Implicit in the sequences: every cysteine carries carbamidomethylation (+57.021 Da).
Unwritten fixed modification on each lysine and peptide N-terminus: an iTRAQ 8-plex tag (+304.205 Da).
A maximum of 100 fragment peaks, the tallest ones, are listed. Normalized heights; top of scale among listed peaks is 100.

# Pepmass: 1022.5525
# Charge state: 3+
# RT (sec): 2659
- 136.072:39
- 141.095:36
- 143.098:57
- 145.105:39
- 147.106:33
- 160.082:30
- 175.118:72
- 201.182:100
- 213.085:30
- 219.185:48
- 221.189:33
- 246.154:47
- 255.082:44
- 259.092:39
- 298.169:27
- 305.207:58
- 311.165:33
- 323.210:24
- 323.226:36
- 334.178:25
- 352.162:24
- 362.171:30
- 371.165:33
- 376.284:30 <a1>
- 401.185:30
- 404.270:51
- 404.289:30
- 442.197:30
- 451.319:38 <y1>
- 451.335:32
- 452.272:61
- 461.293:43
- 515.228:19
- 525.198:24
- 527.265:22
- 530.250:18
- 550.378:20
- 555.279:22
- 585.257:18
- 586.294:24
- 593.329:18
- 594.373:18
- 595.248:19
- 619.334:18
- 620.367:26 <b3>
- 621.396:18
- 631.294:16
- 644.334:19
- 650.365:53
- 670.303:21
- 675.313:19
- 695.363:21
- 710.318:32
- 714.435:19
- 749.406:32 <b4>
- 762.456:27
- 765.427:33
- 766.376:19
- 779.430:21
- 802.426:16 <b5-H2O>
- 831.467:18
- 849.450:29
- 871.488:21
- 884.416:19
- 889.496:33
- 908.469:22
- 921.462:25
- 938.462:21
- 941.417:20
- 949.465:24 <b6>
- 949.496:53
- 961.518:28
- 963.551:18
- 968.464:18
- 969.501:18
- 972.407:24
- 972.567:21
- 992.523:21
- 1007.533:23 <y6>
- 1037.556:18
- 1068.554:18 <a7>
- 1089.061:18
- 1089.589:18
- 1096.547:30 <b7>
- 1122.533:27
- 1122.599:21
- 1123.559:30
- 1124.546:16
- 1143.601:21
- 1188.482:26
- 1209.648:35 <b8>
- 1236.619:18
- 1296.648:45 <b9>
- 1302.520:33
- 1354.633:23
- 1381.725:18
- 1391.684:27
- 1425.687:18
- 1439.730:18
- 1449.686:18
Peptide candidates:
* VTDEAEFLSPPLLLTQNENQAK (fairly confident, 90%)
Calculated mass: 3064.6542 Da; Precursor mass error: -6.0 ppm; Bonds covered: 8 of 21; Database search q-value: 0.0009; Source protein: TF-B3 domain-containing protein (Ahy_A03g016605, A0A445E3T7); Protein's organism: Arachis hypogaea; Order taken from the database: V1-D3, A5-E6, P10-Q16, N17-A21

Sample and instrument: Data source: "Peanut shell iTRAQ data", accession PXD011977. Source organism: Arachis hypogaea. Experimental condition: run type: fraction series; material: shell; extract: high-pH reversed-phase peptide fraction; itraq channels: mixed treatment conditions. Peptides were generated by digestion with trypsin. Data were collected on TripleTOF 5600.